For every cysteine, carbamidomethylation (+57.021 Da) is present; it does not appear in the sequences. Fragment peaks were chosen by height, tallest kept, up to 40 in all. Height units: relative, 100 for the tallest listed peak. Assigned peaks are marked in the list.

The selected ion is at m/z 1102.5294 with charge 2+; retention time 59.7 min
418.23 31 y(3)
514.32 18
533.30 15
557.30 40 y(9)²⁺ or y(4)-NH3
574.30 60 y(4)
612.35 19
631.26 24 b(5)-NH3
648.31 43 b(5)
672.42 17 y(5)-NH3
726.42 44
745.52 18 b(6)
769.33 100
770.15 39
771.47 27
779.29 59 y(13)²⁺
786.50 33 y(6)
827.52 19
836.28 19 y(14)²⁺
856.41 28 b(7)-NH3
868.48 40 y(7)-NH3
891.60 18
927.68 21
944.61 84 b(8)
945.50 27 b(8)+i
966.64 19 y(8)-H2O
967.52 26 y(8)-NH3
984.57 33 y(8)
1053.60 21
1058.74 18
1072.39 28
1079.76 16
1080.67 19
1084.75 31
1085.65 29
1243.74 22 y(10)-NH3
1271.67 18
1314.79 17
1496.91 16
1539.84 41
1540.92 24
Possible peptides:
  (-17.03)-QFFQNPQAFEVVPDRNER [0.99]
Chemical formula: C99H142N28O30
Theoretical neutral mass: 2203.0447 Da
Bond coverage: 8 of 17
Order taken from the database: Q1-Q4, Q7-A8, F9-E10, P13-D14, N16-R18

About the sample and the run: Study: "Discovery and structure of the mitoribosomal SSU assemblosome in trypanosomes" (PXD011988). The sample derives from Trypanosoma brucei brucei TREU927. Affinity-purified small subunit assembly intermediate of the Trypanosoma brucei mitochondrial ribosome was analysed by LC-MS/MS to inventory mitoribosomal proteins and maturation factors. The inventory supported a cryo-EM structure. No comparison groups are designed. Experimental condition: strain: TREU927; material: affinity-purified mitoribosomal small subunit assembly intermediate. Digestion protease: trypsin. Which instrument? LTQ Orbitrap Elite. Fragment m/z values are accurate only to about 0.5.